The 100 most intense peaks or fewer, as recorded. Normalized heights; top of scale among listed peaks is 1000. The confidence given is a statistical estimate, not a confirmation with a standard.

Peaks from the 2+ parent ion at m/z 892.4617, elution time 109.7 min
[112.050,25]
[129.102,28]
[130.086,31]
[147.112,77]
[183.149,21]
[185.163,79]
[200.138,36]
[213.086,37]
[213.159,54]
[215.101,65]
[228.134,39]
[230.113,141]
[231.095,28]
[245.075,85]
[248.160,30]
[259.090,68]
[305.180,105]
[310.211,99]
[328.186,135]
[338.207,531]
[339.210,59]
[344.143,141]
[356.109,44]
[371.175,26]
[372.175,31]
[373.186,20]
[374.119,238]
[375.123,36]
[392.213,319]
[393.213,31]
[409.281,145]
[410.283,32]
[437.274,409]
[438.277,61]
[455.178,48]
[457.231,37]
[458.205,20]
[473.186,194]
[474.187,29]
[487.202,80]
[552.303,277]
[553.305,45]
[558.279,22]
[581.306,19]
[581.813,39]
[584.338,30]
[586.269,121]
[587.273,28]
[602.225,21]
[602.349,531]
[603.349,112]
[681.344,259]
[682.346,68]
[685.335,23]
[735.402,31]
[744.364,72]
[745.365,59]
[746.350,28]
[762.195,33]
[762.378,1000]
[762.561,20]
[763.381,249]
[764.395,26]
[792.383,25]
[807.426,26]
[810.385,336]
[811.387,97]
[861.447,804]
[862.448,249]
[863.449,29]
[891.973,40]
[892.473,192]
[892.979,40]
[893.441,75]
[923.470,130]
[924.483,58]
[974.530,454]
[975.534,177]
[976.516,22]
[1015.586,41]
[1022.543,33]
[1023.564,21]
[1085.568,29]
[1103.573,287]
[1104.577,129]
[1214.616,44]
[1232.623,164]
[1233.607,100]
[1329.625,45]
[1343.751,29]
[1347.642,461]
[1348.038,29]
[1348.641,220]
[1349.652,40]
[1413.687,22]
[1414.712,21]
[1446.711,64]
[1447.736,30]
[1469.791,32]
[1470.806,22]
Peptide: [-17.0265]-QIIVDEEIVC[+57.0215]PISGTK - 0.99
Modified residues: cyclisation to pyroglutamate on the N-terminus and carbamidomethylation on C10; Elemental formula: C78H130N18O27S; Mass error: +0.8 ppm; Backbone bonds with an ion: 12 of 15; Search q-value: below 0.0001; Observed mass: 1782.909 Da; Order not shown by the fragments: Q1-I3, P11-I12
What each peak is: 147.11 y(1); 248.16 y(2); 305.18 y(3); 392.21 y(4); 602.35 y(6); 762.38 y(7); 861.45 y(8); 974.53 y(9); 1103.57 y(10); 1232.62 y(11); 1347.64 y(12); 1446.71 y(13); 338.21 b(3); 437.27 b(4); 552.30 b(5); 681.34 b(6); 810.39 b(7); 923.47 b(8); 1022.54 b(9); 129.10 y(1)-H2O; 130.09 y(1)-NH3; 584.34 y(6)-H2O; 744.36 y(7)-H2O; 1085.57 y(10)-H2O; 1214.62 y(11)-H2O; 1329.63 y(12)-H2O; 310.21 a(3); 409.28 a(4); 185.16 IV-CO internal; 213.16 IV internal; 215.10 VD internal; 231.10 EE-CO internal; 245.08 DE internal; 259.09 EE internal; 328.19 IVD internal; 344.14 VDE internal; 356.11 DEE-H2O internal; 371.18 C[+57.0215]PI internal; 372.18 EEI internal; 373.19 IVC[+57.0215] internal; 374.12 DEE internal; 457.23 IVDE internal; 458.21 C[+57.0215]PIS internal; 473.19 VDEE internal; 487.20 DEEI internal; 339.21 b(3) 13C; 375.12 DEE internal 13C; 393.21 y(4) 13C; 410.28 a(4) 13C; 438.28 b(4) 13C; 474.19 VDEE internal 13C; 553.31 b(5) 13C; 603.35 y(6) 13C; 682.35 b(6) 13C; 745.37 y(7)-H2O 13C; 763.38 y(7) 13C; 811.39 b(7) 13C; 862.45 y(8) 13C; 863.45 y(8) 13C2; 975.53 y(9) 13C; 1104.58 y(10) 13C; 1348.64 y(12) 13C; 1349.65 y(12) 13C2

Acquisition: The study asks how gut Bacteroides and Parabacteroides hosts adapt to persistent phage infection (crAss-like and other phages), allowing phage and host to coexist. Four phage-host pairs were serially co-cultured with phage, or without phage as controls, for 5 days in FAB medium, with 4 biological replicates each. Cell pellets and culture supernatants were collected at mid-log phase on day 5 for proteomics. Proteolytic enzyme: trypsin. Precursors were fragmented using HCD; instrument: Orbitrap Exploris 480.